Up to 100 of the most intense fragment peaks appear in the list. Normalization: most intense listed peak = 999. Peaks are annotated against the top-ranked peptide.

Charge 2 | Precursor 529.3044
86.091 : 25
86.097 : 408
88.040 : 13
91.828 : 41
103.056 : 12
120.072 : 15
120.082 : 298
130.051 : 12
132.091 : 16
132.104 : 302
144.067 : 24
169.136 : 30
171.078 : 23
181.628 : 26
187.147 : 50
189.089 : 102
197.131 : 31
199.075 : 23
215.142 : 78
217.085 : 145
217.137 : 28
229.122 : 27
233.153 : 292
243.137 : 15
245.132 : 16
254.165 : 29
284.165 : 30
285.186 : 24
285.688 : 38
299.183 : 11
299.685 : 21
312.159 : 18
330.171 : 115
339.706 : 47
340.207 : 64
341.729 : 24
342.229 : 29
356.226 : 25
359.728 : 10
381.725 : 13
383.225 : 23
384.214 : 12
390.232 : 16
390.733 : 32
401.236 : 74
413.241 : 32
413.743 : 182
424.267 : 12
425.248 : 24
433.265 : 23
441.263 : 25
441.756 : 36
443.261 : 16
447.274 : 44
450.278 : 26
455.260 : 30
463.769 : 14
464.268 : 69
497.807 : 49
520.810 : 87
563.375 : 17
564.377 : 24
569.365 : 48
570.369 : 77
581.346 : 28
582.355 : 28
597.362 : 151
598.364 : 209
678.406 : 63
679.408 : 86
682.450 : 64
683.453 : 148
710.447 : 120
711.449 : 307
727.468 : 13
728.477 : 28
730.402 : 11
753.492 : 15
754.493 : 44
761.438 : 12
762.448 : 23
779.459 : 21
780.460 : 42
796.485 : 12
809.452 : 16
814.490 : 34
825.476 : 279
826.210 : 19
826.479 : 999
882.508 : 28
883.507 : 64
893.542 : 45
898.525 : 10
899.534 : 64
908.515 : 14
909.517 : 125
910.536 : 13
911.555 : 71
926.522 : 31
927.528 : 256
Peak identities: 132.104 (y_1) | 233.153 (y_2) | 245.132 (b_2) | 401.236 (b_3) | 597.362 (b_5) | 299.183 (b_5(2+)) | 710.447 (b_6) | 825.476 (b_7) | 413.241 (b_7(2+)) | 926.522 (b_8) | 463.769 (b_8(2+)) | 215.142 (y_2-H2O) | 330.171 (y_3-H2O) | 443.261 (y_4-H2O) | 383.225 (b_3-H2O) | 384.214 (b_3-NH3) | 908.515 (b_8-H2O) | 217.137 (a_2) | 569.365 (a_5) | 682.450 (a_6) | 898.525 (a_8) | 425.248 (internal-PVLD) | 563.375 (internal-PRPVL) | 678.406 (internal-PRPVLD) | 86.097 (imm L/I) | 88.040 (imm D) | 120.082 (imm F)
Sequence: FPRPVLDTL 0.99
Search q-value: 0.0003; Protein's organism: Arabidopsis thaliana; Neutral mass: 1056.594 Da; Termini: one end was not made by the enzyme; Residues the ladder does not order: F1-P2, P4-V5

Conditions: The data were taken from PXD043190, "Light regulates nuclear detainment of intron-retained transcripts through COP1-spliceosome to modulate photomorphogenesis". The biological material was derived from Arabidopsis thaliana. Conditions of this sample: genotype: DCS2 overexpression (YFP tag); treatment: immunoprecipitation bait DCS2 (YFP tag). The digesting enzyme was trypsin. Recorded with HCD fragmentation (instrument: Orbitrap Fusion).